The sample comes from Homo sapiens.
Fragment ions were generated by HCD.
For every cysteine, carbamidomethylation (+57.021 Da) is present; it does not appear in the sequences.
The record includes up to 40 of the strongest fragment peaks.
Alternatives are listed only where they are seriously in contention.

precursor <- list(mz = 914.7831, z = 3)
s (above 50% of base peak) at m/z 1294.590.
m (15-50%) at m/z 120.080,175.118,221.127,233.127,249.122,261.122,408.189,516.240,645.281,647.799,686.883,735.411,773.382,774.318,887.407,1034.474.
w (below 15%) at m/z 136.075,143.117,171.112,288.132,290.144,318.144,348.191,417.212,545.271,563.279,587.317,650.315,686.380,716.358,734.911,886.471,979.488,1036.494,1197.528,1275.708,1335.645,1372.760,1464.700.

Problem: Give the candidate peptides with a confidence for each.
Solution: TFVSQPGYVGLEGLPYFLEEPEDR, almost certain, 99%

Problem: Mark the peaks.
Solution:
immonium F	120.080
immonium Y	136.075
internal GL-CO	143.117
internal GL	171.112
y1	175.118
a2	221.127
internal PY-CO	233.127
b2	249.122
internal PY	261.122
y2	290.144
internal PGY	318.144
b3	348.191
internal PYF	408.189
b4-H2O	417.212
y4	516.240
b5-H2O	545.271
b5	563.279
internal PGYVGL	587.317
y5	645.281
y10^2	647.799
internal PYFLE	650.315
y6	774.318
y7	887.407
b9	979.488
y8	1034.474
y9	1197.528
y10	1294.590
b13	1335.645
y12	1464.700

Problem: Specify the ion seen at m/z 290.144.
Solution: At m/z 290.144 the ion is y2, which denotes the last 2 residues (DR), charge 1+.

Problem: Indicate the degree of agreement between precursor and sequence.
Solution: The calculated m/z comes out at 914.7814, for an error of +1.8 ppm.

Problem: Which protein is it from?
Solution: Tyrosine-protein kinase receptor UFO (AXL, P30530), residues 125 to 148.

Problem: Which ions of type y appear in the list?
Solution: y1, y2, y4, y5, y6, y7, y8, y9, y10 and y12.